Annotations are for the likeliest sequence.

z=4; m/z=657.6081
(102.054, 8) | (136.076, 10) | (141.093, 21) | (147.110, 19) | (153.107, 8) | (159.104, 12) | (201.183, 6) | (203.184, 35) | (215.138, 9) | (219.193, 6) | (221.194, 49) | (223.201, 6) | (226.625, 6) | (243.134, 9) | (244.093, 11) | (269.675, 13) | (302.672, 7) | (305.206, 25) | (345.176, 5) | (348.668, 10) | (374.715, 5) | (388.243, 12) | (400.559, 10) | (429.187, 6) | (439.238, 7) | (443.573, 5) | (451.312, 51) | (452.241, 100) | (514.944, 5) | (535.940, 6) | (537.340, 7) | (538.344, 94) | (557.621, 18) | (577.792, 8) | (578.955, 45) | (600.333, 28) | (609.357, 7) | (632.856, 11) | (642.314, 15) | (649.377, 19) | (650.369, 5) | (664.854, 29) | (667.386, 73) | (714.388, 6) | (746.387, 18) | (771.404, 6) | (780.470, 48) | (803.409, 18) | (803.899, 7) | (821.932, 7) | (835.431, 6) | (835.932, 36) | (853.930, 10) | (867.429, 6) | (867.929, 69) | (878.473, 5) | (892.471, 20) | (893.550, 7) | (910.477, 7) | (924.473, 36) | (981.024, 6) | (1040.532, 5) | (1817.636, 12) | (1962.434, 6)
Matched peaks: 451.312: y1 +K[iTRAQ8plex] | 538.344: y2 +S | 269.675: y2^2 | 667.386: y3 +E | 780.470: y4 +L | 893.550: y5 +L | 452.241: b1 +[iTRAQ8plex]-M[Oxidation] | 600.333: b5^2 | 664.854: b6^2 +E | 746.387: b7^2 +Y | 803.409: b8^2 +N | 867.929: b9^2 +E | 924.473: b10^2 +L | 649.377: y3-H2O | 215.138: internal EL-CO | 243.134: internal EL | 244.093: internal NE | 1040.532: internal PM[Oxidation]AK[iTRAQ8plex]EY | 102.054: imm(E) | 136.076: imm(Y) | 305.206: intact tag | 650.369: y3-H2O 13C | 803.899: b8^2 13C
Peptide call: [iTRAQ8plex]-M[Oxidation]PM[Oxidation]AK[iTRAQ8plex]EYNELLESK[iTRAQ8plex] (prob. 85%) or [iTRAQ8plex]-M[Oxidation]P[Oxidation]MAK[iTRAQ8plex]EYNELLESK[iTRAQ8plex] (prob. 10%)
Positional isomers that this scan does not fully resolve.
Calculated mass: 2626.4114 Da

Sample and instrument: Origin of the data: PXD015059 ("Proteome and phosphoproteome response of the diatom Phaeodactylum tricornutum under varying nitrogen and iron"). organism=Phaeodactylum tricornutum. The sample: material: cells; fraction: fraction 2. Which instrument? LTQ Orbitrap Velos.